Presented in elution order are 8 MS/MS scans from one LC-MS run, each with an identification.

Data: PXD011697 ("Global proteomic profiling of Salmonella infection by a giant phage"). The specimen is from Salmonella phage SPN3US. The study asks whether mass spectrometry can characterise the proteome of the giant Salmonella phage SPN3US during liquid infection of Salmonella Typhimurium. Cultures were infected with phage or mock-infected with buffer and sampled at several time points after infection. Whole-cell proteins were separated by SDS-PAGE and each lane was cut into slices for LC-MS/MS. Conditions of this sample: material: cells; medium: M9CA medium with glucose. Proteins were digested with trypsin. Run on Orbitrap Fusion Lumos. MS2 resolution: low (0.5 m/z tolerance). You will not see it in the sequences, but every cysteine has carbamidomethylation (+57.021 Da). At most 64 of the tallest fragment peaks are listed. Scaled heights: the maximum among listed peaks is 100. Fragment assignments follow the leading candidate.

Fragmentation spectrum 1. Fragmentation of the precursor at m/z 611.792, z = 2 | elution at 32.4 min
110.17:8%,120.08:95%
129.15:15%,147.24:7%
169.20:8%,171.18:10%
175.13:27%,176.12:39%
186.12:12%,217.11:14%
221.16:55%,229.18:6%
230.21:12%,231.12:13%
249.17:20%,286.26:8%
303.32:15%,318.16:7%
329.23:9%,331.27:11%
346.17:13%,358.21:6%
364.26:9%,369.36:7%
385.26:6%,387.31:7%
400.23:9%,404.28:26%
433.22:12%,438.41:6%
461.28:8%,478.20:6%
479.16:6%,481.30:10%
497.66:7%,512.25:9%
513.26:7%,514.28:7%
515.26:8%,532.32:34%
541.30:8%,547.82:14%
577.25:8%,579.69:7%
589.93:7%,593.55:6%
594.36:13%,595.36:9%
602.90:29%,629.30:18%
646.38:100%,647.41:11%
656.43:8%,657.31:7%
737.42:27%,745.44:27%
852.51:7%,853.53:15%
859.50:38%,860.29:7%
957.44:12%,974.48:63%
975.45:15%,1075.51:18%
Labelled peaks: 175.13 (y_1), 303.32 (y_2), 404.28 (y_3), 532.32 (y_4), 646.38 (y_5), 745.44 (y_6), 859.50 (y_7), 974.48 (y_8), 1075.51 (y_9), 249.17 (b_2), 364.26 (b_3), 478.20 (b_4), 577.25 (b_5), 286.26 (y_2-NH3), 387.31 (y_3-NH3), 514.28 (y_4-H2O), 515.26 (y_4-NH3), 629.30 (y_5-NH3), 957.44 (y_8-NH3), 231.12 (b_2-H2O), 346.17 (b_3-H2O), 461.28 (b_4-NH3), 221.16 (a_2), 602.90 (precursor-H2O++), 647.41 (y_5 isotope), 975.45 (y_8 isotope)
Assignment: FTDNVNQTQR (almost certain)
Intensity explained: 56% | Precursor neutral mass: 1221.569 Da | Residues the ladder does not order: none

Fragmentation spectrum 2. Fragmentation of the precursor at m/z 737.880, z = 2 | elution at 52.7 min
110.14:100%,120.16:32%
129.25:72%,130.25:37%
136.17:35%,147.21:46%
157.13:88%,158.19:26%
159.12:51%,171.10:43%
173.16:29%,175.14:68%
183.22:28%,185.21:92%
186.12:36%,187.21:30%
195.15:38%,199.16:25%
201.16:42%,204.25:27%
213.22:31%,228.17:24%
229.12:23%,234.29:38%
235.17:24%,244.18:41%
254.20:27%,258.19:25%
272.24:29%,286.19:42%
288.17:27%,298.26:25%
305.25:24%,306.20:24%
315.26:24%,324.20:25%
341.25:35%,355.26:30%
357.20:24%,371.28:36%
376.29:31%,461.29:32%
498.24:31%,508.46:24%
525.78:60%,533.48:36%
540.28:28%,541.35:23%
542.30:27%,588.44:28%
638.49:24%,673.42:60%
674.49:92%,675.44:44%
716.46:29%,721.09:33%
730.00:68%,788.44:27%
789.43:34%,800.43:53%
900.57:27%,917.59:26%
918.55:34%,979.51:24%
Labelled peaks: 147.21 (y_1), 234.29 (y_2), 305.25 (y_3), 376.29 (y_4), 673.42 (y_7), 788.44 (y_8), 185.21 (b_2), 272.24 (b_3), 129.25 (y_1-H2O), 288.17 (y_3-NH3), 254.20 (b_3-H2O), 355.26 (b_4-H2O), 157.13 (a_2), 244.18 (a_3), 159.12 (Imm-W)
Assignment: ALSTWQDPSIAASK (almost certain)
Intensity explained: 28% | Precursor neutral mass: 1473.745 Da | Residues the ladder does not order: A1-L2, T4-Q6, P8-I10

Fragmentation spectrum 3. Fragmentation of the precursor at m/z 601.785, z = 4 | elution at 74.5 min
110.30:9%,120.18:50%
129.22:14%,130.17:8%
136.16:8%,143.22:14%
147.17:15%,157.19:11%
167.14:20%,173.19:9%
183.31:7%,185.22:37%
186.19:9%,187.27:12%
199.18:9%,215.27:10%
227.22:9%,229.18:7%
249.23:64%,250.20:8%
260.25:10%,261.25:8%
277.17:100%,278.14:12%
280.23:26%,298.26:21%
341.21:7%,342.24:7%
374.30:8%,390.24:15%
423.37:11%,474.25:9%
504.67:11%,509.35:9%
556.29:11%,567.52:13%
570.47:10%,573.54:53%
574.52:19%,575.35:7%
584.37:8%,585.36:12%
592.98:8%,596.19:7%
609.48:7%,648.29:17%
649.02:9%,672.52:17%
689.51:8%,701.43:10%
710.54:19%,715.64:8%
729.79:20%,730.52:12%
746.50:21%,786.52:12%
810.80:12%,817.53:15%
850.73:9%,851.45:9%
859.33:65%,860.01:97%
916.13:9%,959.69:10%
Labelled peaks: 147.17 (y_1), 260.25 (y_2), 423.37 (y_3), 570.47 (y_4), 701.43 (y_5), 609.48 (y_10++), 689.51 (y_11++), 746.50 (y_12++), 810.80 (y_13++), 859.33 (y_14++), 573.54 (y_14+++), 916.13 (y_15++), 959.69 (y_16++), 672.52 (y_17+++), 277.17 (b_2), 390.24 (b_3), 129.22 (y_1-H2O), 556.29 (b_5-H2O), 585.36 (b_10-H2O++), 249.23 (a_2), 110.30 (Imm-H), 120.18 (Imm-F), 136.16 (Imm-Y)
Assignment: FELPSIPENCGHNAHMFYIK (almost certain)
Intensity explained: 48% | Precursor neutral mass: 2403.111 Da | Residues the ladder does not order: F1-E2, G11-H15

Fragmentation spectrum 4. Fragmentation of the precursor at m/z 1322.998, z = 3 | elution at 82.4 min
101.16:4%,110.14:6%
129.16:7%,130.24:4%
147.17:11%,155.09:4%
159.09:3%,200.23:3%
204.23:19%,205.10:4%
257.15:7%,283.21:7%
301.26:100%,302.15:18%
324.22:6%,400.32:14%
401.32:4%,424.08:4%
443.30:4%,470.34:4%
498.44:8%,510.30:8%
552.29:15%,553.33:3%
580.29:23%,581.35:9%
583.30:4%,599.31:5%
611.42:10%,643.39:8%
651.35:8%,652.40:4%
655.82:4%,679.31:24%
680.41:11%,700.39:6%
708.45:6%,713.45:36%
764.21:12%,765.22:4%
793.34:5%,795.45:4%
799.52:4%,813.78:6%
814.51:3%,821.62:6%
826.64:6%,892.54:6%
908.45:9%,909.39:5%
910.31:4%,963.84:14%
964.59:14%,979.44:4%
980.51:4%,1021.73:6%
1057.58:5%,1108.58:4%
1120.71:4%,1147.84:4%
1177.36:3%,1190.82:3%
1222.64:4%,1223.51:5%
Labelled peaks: 147.17 (y_1), 204.23 (y_2), 301.26 (y_3), 400.32 (y_4), 599.31 (y_6), 799.52 (y_8), 963.84 (y_19++), 257.15 (b_3), 443.30 (b_4), 580.29 (b_5), 679.31 (b_6), 793.34 (b_7), 908.45 (b_8), 979.44 (b_9), 1108.58 (b_10), 1222.64 (b_11), 283.21 (y_3-H2O), 510.30 (y_5-H2O), 713.45 (y_21-H2O+++), 101.16 (a_2), 552.29 (a_5), 651.35 (a_6), 110.14 (Imm-H), 159.09 (Imm-W), 401.32 (y_4 isotope), 680.41 (b_6 isotope), 909.39 (b_8 isotope)
Assignment: AGQWHVNDAENYLQNADDPAHIALRPSAISLAQVPGK (almost certain)
Intensity explained: 63% | Precursor neutral mass: 3965.972 Da | Residues the ladder does not order: A1-Q3, Y12-D18, P19-I29, S30-L31, A32-Q33

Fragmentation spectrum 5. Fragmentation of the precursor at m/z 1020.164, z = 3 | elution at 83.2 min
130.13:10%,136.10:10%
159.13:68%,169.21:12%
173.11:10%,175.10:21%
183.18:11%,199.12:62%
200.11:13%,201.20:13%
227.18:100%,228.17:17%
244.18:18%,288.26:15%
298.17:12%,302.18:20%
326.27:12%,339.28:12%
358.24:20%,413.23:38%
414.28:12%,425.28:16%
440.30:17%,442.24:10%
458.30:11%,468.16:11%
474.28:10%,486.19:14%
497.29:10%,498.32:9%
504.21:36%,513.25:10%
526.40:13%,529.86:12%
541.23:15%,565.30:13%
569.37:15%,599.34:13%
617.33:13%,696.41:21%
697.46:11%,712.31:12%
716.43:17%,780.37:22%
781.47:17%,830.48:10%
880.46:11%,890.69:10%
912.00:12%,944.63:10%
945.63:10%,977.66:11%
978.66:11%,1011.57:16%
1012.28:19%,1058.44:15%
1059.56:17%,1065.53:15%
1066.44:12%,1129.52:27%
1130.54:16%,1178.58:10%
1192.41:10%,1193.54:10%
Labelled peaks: 175.10 (y_1), 288.26 (y_2), 425.28 (y_3), 569.37 (y_5), 716.43 (y_6), 830.48 (y_7), 1058.44 (y_9), 529.86 (y_9++), 1129.52 (y_10), 565.30 (y_10++), 977.66 (y_17++), 227.18 (b_2), 326.27 (b_3), 696.41 (b_7-H2O), 199.12 (a_2), 298.17 (a_3), 599.34 (a_6), 136.10 (Imm-Y), 159.13 (Imm-W), 697.46 (b_7-H2O isotope), 1130.54 (y_10 isotope)
Assignment: IIVPGM[+15.9949]SDIYPAEDLWLANNNM[+15.9949]GSHLR (highly likely)
Intensity explained: 45% | Precursor neutral mass: 3057.470 Da | Residues the ladder does not order: P4-Y10, P11-L17, G23-S24

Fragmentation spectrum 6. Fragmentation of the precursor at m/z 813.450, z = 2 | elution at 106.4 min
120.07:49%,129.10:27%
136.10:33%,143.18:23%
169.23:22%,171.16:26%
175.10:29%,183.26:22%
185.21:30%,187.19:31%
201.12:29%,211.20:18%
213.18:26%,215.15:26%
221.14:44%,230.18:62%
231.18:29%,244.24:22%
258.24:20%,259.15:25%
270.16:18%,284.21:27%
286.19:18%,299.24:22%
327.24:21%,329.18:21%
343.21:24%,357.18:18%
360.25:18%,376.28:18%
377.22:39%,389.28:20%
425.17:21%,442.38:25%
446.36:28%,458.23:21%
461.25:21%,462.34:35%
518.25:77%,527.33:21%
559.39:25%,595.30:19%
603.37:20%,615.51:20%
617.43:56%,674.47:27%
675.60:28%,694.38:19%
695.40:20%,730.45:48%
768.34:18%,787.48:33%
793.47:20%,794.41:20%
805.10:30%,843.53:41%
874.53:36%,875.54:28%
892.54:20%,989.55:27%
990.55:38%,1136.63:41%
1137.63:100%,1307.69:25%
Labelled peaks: 175.10 (y_1), 389.28 (y_3), 603.37 (y_5), 674.47 (y_6), 787.48 (y_7), 874.53 (y_8), 989.55 (y_9), 1136.63 (y_10), 221.14 (b_2), 377.22 (b_4), 270.16 (y_2-H2O), 120.07 (Imm-F)
Assignment: YGVGIFDSLATLTLR (almost certain)
Intensity explained: 20% | Precursor neutral mass: 1624.885 Da | Residues the ladder does not order: Y1-G2, V3-G4, T11-L12, T13-L14

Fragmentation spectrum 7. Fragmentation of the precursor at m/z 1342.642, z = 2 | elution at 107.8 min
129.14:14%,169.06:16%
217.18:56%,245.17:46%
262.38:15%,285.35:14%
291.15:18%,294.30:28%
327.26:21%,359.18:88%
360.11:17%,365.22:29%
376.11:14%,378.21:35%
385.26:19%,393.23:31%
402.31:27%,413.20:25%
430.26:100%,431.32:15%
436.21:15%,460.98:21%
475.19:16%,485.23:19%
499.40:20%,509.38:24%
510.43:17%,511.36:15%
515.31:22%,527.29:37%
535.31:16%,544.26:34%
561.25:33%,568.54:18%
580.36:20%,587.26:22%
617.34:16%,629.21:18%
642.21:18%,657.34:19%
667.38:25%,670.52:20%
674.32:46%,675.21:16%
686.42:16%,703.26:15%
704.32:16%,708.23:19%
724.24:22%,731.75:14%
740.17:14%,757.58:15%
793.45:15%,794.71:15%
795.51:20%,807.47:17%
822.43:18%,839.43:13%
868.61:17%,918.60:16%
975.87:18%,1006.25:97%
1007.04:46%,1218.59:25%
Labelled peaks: 291.15 (y_3), 378.21 (y_4), 509.38 (y_5), 580.36 (y_6), 667.38 (y_7), 795.51 (y_8), 1218.59 (y_11), 1006.25 (y_19++), 245.17 (b_2), 674.32 (b_6), 868.61 (b_8), 129.14 (y_1-H2O), 657.34 (b_6-NH3), 217.18 (a_2), 675.21 (b_6 isotope)
Assignment: MIPFNAPPVVGTELEYMQSAMSSGK (highly likely)
Intensity explained: 30% | Precursor neutral mass: 2683.269 Da | Residues the ladder does not order: M1-I2, P3-A6, V9-L14, E15-M17, S23-K25

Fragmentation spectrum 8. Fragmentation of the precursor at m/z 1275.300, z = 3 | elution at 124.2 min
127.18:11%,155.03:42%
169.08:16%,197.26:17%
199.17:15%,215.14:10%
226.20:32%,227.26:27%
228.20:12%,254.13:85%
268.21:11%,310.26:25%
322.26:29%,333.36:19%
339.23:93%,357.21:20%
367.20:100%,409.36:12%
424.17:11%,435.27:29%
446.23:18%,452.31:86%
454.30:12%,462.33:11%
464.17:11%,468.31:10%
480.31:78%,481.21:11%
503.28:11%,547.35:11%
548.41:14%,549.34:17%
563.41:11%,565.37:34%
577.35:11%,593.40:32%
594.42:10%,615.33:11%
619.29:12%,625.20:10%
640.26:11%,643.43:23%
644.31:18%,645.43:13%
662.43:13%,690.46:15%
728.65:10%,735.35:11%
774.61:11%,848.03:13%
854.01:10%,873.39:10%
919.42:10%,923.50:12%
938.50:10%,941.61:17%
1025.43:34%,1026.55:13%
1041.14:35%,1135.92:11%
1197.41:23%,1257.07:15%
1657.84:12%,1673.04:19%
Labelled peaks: 446.23 (y_4), 662.43 (y_6), 938.50 (y_8), 1025.43 (y_9), 1197.41 (y_11), 1657.84 (y_15), 941.61 (y_17++), 1257.07 (y_23++), 1673.04 (y_31++), 155.03 (b_2), 254.13 (b_3), 367.20 (b_4), 480.31 (b_5), 593.40 (b_6), 923.50 (b_9), 226.20 (a_3), 339.23 (a_4), 452.31 (a_5), 565.37 (a_6), 462.33 (b_5-H2O or b_9++), 690.46 (b_7-NH3 or y_13-H2O++), 481.21 (b_5 isotope), 594.42 (b_6 isotope), 1026.55 (y_9 isotope)
Assignment: GPVLILNDTFGALSCALAEHSPYSIGDSYLSELGTR (highly likely)
Intensity explained: 58% | Precursor neutral mass: 3822.878 Da | Residues the ladder does not order: G1-P2, N7-T9, F10-L13, S14-E19, H20-S21, P22-I25, G26-D27, Y29-L30, S31-E32, L33-R36